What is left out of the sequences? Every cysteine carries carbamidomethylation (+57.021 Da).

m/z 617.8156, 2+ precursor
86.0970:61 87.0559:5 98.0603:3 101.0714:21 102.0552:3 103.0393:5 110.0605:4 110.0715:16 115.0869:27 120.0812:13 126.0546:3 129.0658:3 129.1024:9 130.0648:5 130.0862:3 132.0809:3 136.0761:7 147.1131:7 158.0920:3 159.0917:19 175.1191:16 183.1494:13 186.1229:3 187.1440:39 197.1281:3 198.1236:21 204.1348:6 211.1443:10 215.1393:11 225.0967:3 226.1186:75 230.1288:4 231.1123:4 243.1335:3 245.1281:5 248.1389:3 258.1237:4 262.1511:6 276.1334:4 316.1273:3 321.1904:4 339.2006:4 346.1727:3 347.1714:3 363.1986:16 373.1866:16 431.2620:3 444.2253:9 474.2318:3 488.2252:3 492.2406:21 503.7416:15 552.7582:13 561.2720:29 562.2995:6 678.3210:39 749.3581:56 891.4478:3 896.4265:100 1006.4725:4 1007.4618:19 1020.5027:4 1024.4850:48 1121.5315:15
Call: IPQFAWETSR, firm, 99%
Modified residues: none
Monoisotopic mass: 1233.6142 Da
Precursor error: +2.0 ppm
Share of listed intensity explained: 78%
Cleavages seen: 9 of 9
Protein: Aquaglyceroporin (AQP, Q8II36)
Location: 119-128
Measured neutral mass: 1233.617 Da
Peak assignments:
175.1191	y1
262.1511	y2
363.1986	y3
492.2406	y4
678.3210	y5
749.3581	y6
896.4265	y7
1024.4850	y8
1121.5315	y9
561.2720	y9²⁺
211.1443	b2
339.2006	b3
158.0920	y1-NH3
346.1727	y3-NH3
474.2318	y4-H2O
1006.4725	y8-H2O
1007.4618	y8-NH3
503.7416	y8-H2O²⁺
552.7582	y9-NH3²⁺
321.1904	b3-H2O
183.1494	a2
198.1236	internal PQ-CO
226.1186	internal PQ
230.1288	internal AW-CO
248.1389	internal QF-CO
258.1237	internal AW
276.1334	internal QF
316.1273	internal WE
347.1714	internal QFA
373.1866	internal PQF
444.2253	internal PQFA
86.0970	imm(L/I)
101.0714	imm(Q)
102.0552	imm(E)
120.0812	imm(F)
159.0917	imm(W)

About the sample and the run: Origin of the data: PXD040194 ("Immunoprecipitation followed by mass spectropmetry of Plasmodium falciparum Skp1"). The origin of the sample is Plasmodium falciparum 3D7. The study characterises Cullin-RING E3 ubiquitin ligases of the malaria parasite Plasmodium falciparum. Peptides were generated by digestion with trypsin. Instrument: Q Exactive HF; fragmentation: HCD.